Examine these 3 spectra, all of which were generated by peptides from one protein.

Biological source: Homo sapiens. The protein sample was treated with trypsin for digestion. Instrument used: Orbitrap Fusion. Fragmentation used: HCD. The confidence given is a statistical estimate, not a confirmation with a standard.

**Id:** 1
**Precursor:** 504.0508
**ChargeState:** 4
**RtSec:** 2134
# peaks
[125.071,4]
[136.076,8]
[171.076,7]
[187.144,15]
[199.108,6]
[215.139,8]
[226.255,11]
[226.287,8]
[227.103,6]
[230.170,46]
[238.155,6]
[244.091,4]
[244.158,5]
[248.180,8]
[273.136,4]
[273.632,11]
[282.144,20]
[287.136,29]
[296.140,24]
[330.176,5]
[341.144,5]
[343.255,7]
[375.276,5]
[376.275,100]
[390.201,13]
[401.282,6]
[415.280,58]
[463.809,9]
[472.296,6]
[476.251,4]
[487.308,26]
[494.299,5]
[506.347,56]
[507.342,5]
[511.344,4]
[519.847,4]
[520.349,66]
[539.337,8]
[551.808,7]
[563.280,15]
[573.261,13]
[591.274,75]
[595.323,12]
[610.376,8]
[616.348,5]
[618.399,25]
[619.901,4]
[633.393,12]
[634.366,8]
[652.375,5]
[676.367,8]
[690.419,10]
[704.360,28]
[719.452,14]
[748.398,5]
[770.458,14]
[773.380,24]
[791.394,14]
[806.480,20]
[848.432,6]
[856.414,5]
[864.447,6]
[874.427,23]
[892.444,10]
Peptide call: (tmt)-LEK(tmt)PLPENEEK(tmt), 99%
Matched peaks: 230.17 tag ion, 244.16 y2-H2O^2, 341.14 internal PEN, 343.26 b1, 376.28 y1, 415.28 b3^2, 463.81 b4^2, 472.30 b2, 487.31 y2-H2O, 511.34 b5-H2O^2, 520.35 b5^2, 616.35 y3-H2O, 633.39 b7^2, 634.37 y3, 690.42 b8^2, 748.40 y4

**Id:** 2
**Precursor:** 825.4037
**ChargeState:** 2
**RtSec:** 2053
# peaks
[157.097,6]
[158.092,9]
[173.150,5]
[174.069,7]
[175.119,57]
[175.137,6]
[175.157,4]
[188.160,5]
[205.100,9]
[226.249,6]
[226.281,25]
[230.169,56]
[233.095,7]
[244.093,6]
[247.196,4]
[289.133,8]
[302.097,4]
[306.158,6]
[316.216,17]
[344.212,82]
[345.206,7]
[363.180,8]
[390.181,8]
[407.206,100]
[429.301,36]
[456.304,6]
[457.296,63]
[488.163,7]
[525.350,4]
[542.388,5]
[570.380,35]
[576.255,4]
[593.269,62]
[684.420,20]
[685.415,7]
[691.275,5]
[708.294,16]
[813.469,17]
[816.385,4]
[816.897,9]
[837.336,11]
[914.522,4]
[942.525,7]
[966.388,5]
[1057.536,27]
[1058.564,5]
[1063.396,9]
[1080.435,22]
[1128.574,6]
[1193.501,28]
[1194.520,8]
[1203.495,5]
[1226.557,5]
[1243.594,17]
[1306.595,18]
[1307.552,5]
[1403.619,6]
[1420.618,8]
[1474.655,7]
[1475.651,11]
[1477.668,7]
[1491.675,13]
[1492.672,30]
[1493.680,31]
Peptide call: (tmt)-NIINEEDADTMR, 99%
Matched peaks: 158.09 y1-NH3, 175.12 y1, 205.10 internal TM-CO, 230.17 tag ion, 233.10 internal TM, 244.09 internal NE, 289.13 y2-NH3, 302.10 internal DAD, 306.16 y2, 316.22 a1, 344.21 b1, 390.18 y3-NH3, 407.21 y3, 429.30 a2, 457.30 b2, 488.16 internal NEED, 542.39 a3, 570.38 b3, 576.26 y5-NH3, 593.27 y5, 684.42 b4, 691.28 y6-NH3, 708.29 y6, 813.47 b5, 816.39 prec-H2O^2, 816.90 prec-NH3^2, 837.34 y7, 942.53 b6, 966.39 y8, 1057.54 b7, 1063.40 y9-NH3, 1080.44 y9, 1128.57 b8, 1193.50 y10, 1226.56 b9-NH3, 1243.59 b9, 1306.60 y11

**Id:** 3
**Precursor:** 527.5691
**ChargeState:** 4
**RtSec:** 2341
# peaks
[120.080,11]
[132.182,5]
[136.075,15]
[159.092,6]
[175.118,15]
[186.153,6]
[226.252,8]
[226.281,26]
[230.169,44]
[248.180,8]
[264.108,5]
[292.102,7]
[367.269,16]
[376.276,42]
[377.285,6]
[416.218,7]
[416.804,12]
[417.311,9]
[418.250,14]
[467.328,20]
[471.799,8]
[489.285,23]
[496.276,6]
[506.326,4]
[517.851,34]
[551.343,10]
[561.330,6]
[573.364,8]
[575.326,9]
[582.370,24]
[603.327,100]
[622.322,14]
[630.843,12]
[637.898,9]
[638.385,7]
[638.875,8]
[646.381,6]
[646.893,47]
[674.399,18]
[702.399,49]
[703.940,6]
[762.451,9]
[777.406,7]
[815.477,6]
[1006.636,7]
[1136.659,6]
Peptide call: (tmt)-STANVLEETTVK(tmt)K(tmt), 99%
Matched peaks: 230.17 tag ion, 367.27 y2^2, 376.28 y1, 416.80 y3^2, 418.25 b2, 467.33 y4^2, 489.29 b3, 517.85 y5^2, 573.36 y6-H2O^2, 582.37 y6^2, 603.33 b4, 637.90 y7-H2O^2, 638.39 y7-NH3^2, 646.89 y7^2, 674.40 a5, 702.40 b5, 815.48 b6

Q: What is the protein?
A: Remodeling and spacing factor 1 (RSF1, Q96T23).

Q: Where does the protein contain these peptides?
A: NIINEEDADTMR (139-150), STANVLEETTVKK (266-278), LEKPLPENEEK (295-305).

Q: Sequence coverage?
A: A total of 36 of 1441 residues (2%).